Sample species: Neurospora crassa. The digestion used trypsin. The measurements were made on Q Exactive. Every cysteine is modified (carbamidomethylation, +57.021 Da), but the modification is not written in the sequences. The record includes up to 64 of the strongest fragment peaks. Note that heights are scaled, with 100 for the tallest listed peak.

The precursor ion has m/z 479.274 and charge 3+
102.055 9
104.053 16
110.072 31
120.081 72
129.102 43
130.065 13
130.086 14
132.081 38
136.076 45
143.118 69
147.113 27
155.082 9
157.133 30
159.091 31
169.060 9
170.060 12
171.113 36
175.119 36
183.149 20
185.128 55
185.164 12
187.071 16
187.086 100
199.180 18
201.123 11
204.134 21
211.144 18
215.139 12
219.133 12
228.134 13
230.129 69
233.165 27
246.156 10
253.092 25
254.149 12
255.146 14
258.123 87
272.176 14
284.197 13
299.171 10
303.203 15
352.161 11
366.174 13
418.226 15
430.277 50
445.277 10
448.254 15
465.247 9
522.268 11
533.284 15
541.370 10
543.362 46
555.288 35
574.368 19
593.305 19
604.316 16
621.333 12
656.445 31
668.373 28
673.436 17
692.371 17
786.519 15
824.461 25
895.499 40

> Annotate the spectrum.
110.072 = immonium H, 129.102 = y1-H2O, 130.086 = y1-NH3, 147.113 = y1, 159.091 = immonium W, 204.134 = y2, 228.134 = internal VAG, 230.129 = a2, 258.123 = b2, 284.197 = internal IAV, 299.171 = internal AVAG, 303.203 = y3, 352.161 = internal HDV, 366.174 = internal IHD, 418.226 = y4, 448.254 = y9^2, 465.247 = internal VIHD, 555.288 = y5, 668.373 = y6, 824.461 = y8, 895.499 = y9

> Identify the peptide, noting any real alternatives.
AWIAVAGVIHDVGK, 99%

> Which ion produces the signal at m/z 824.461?
The signal at m/z 824.461 is annotated y8: the last 8 residues (GVIHDVGK), charge 1+.

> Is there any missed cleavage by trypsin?
The peptide contains none.

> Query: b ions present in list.
b2.